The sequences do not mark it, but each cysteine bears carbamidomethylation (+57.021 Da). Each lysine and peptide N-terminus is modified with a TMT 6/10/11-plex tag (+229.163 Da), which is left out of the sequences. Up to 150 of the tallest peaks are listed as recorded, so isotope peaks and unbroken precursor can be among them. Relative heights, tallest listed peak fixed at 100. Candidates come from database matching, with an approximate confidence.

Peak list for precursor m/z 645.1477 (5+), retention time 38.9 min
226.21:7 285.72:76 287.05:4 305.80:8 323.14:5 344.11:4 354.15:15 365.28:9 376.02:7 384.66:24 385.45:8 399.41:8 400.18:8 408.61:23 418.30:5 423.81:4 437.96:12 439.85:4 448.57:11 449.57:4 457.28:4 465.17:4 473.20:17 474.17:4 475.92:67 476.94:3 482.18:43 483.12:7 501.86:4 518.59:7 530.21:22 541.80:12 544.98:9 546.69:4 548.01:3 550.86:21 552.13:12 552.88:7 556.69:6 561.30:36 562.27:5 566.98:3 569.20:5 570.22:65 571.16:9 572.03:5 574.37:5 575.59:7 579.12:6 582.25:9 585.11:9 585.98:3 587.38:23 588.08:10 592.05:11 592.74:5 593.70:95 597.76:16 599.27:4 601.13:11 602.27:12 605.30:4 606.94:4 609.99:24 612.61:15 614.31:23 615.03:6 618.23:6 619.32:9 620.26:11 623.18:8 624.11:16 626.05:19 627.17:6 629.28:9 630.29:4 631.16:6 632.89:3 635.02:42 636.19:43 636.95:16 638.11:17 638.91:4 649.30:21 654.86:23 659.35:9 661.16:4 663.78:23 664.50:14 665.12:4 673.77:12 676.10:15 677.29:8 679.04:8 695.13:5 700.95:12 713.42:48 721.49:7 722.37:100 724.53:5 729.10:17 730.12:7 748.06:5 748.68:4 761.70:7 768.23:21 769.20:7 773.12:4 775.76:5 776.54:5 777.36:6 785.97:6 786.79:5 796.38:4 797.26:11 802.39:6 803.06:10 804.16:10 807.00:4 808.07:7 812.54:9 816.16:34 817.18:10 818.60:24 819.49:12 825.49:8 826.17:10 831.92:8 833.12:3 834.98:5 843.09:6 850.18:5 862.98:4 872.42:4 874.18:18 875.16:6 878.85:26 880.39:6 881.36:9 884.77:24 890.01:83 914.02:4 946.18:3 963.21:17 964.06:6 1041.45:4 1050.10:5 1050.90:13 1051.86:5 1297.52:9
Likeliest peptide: GSGVAQSPQQQPQQQPPQPQQPTPPK (prob. 0.99)
Elemental formula: C134[13C]8H227N39[15N]2O44
Precursor mass error: +0.8 ppm
Matched intensity: 30%
Protein: Phosphofurin acidic cluster sorting protein 1 (Pacs1, Q8K212)
Protein's organism: Mus musculus
Neutral mass: 3220.702 Da
Order taken from the database: S2-V4, P8-Q9, P12-Q15, P17-Q18, P19-Q21, P22-T23
Fragment assignments: y3²⁺ at 285.72; b1 at 287.05; y1 at 376.02; y5²⁺ at 384.66; y2 at 473.20; y2 13C at 474.17; b4 at 530.21; y8²⁺ at 561.30; y3 at 570.22; y3 13C at 571.16; b5 at 601.13; y10²⁺ at 673.77; y11²⁺ at 722.37; b6 at 729.10; b6 13C at 730.12; y5 at 768.23; y5 13C at 769.20; b7 at 816.16; b7 13C at 817.18; b15²⁺ at 890.01; y15²⁺ at 963.21; b9 at 1041.45; b18²⁺ at 1050.90; b11 at 1297.52

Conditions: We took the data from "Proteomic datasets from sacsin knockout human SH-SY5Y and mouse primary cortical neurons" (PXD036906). The sample was prepared from Mus musculus. The proteins had been digested by trypsin. The experiment used CID for fragmentation. Fragment m/z values are accurate only to about 0.5.